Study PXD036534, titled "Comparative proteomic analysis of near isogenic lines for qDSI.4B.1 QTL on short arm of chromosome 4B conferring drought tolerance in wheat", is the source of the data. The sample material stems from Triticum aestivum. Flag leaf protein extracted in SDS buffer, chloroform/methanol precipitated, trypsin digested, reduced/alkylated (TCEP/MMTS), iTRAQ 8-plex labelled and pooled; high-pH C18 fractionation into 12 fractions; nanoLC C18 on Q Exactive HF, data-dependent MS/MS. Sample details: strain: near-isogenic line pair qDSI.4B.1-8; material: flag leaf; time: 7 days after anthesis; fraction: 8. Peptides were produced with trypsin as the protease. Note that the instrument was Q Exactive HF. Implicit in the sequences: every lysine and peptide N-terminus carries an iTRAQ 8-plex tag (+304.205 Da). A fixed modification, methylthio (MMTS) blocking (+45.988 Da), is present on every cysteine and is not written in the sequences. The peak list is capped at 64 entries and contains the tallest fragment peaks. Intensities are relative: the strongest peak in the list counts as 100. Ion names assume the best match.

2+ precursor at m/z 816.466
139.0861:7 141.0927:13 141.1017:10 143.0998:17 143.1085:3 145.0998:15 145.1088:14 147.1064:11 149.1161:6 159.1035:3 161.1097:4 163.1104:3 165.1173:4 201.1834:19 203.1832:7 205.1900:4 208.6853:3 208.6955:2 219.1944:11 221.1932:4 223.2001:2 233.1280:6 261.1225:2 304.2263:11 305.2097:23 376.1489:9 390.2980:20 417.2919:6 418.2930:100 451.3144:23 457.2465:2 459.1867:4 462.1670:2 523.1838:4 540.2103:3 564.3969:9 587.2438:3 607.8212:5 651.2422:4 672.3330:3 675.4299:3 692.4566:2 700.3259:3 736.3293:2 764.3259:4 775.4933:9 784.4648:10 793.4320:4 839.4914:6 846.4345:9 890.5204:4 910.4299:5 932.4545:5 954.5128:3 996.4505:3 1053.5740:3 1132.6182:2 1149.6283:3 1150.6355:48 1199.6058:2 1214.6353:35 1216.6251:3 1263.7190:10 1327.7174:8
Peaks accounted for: 451.3144 (y1 +K) | 564.3969 (y2 +L) | 692.4566 (y3 +Q) | 839.4914 (y4 +M[+15.9949]) | 954.5128 (y5 +D) | 1214.6353 (y7 +PY) | 607.8212 (y7 2+) | 418.2930 (b1 +I) | 793.4320 (b4 +PYD) | 675.4299 (y3-NH3) | 775.4933 (y4-CH4SO) | 890.5204 (y5-CH4SO) | 1053.5740 (y6-CH4SO) | 1150.6355 (y7-CH4SO) | 390.2980 (a1) | 784.4648 (p-CH4SO 2+) | 376.1489 (internal PYD) | 523.1838 (internal PYDM[+15.9949]) | 651.2422 (internal PYDM[+15.9949]Q) | 764.3259 (internal PYDM[+15.9949]QL) | 305.2097 (intact tag)
Suggested sequence: IPYDM[+15.9949]QLK
Reliability: 99%
Modified residues: oxidation on M5
Theoretical neutral mass: 1630.9214 Da
Share of listed intensity explained: 56%
Bonds covered: 6 of 7
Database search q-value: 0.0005